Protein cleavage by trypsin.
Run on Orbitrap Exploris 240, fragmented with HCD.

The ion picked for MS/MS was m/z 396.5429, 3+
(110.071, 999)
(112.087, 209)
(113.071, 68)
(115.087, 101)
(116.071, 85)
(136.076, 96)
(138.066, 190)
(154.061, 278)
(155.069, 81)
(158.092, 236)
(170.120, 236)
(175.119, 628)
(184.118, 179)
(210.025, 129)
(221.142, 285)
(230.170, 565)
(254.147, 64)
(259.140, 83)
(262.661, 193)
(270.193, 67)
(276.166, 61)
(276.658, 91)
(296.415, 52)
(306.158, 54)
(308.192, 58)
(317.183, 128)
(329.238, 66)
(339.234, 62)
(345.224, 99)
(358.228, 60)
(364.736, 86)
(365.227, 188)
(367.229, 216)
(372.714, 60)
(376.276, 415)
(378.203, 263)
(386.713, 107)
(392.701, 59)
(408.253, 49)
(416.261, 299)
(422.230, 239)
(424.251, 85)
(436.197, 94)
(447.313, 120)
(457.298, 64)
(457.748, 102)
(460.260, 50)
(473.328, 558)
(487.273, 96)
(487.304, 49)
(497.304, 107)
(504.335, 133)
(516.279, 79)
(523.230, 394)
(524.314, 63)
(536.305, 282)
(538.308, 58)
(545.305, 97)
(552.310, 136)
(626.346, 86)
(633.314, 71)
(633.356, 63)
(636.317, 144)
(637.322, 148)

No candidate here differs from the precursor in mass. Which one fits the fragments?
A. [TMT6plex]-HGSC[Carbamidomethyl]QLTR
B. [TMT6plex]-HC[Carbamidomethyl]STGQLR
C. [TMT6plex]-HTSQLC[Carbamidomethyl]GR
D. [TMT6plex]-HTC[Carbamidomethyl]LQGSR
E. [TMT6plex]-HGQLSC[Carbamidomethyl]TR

E
Matched ions (b and y): 5 for A, 4 for B, 4 for C, 3 for D and 10 for E.

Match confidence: secure
Annotation:
| m/z | ion |
|---|---|
| 110.071 | imm(H) |
| 112.087 | imm(R-NH3) |
| 158.092 | y1-NH3 |
| 175.119 | y1 |
| 184.118 | b1++ |
| 230.170 | cleaved tag |
| 259.140 | y2-NH3 |
| 276.166 | y2 |
| 276.658 | b3++ |
| 339.234 | a1 |
| 367.229 | b1 |
| 424.251 | b2 |
| 436.197 | y3 |
| 523.230 | y4 |
| 524.314 | a3 |
| 552.310 | b3 |
| 636.317 | y5 |